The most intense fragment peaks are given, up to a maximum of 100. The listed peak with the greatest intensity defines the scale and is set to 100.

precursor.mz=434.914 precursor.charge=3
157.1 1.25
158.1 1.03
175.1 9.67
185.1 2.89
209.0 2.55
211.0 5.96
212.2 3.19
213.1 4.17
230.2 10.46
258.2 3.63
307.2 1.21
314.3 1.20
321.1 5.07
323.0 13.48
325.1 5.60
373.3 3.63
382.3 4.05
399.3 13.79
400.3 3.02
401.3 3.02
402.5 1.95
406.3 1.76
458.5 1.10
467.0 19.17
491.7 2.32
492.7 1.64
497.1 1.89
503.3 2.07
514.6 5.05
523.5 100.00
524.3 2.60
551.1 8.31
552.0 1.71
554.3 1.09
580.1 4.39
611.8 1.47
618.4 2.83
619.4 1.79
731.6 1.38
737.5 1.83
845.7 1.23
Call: (+57.02)-SLLSNLDEVKK
Match confidence: 80%
Precursor neutral mass: 1301.720 Da
What each peak is: 230.2 -> a2 | 467.0 -> y8++ | 503.3 -> y4 | 523.5 -> y9++ | 580.1 -> y10++ | 618.4 -> y5

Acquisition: The sample comes from Homo sapiens. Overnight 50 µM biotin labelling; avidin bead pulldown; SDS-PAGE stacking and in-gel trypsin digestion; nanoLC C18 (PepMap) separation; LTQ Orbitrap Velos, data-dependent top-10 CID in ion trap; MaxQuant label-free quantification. Sample conditions: strain: MDA-MB-231; material: cells; extract: avidin pulldown of biotinylated proteins. Peptides were generated by digestion with trypsin. These spectra were measured on LTQ Orbitrap Velos. Fragment masses are of low resolution, good to about 0.5 m/z.